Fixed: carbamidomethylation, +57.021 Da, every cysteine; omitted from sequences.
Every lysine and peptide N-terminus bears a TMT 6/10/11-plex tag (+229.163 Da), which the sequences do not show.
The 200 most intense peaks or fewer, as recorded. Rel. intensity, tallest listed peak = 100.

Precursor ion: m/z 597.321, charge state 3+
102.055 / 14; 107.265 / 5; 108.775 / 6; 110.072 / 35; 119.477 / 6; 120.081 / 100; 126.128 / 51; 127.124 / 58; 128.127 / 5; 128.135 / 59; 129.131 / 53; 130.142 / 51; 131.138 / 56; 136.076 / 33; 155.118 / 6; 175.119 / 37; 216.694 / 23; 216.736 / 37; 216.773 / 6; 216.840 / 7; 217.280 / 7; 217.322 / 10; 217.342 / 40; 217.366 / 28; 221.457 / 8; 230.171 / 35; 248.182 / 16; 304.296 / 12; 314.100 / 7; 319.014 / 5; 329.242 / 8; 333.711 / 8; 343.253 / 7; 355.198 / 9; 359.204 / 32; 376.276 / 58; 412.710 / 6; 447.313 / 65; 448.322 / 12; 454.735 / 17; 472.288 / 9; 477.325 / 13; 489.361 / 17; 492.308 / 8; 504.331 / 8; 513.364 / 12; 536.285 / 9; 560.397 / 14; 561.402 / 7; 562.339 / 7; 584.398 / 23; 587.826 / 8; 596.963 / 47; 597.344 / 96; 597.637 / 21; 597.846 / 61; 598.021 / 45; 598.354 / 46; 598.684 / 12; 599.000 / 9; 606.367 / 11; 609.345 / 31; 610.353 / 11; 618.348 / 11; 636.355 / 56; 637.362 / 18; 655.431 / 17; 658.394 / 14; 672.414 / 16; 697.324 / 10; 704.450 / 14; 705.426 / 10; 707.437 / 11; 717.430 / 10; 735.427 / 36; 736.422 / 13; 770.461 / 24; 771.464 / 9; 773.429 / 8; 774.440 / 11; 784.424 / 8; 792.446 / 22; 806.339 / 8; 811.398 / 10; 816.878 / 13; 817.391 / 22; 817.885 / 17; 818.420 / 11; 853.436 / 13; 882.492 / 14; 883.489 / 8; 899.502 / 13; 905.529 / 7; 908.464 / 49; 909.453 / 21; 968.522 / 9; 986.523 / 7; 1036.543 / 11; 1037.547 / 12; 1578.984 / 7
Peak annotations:
175.119	y1+
359.204	y3+
472.288	y4+
609.345	y5+
811.398	y7+
908.464	y8+
454.735	y8++
636.355	b4+
735.427	b5+
882.492	b6+
618.348	b4-H2O+
110.072	Imm-H
120.081	Imm-F
230.171	intact tag
126.128	reporter ion
127.124	reporter ion
128.127	reporter ion
128.135	reporter ion
129.131	reporter ion
130.142	reporter ion
131.138	reporter ion
610.353	y5+ isotope
637.362	b4+ isotope
883.489	b6+ isotope
Interpretation: FASTVFPSDHIPSR (confidence 99%)
Chemical formula: C79[13C]4H125N20[15N]O23
Matched intensity: 39%
Bond coverage: 8 of 13
Likely co-fragmented peptide: GILAADESTGSIAK (3+, m/z 597.68): y1+ 376.276, y2+ 447.313, b3+ 513.364, y3+ 560.397, b4+ 584.398, b5+ 655.431, y5+ 704.450, b6+ 770.461, b7+ 899.502

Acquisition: The biological source of the sample is Rattus norvegicus. Proteins were cut into peptides with trypsin. Instrument: Q Exactive HF; fragmentation: HCD.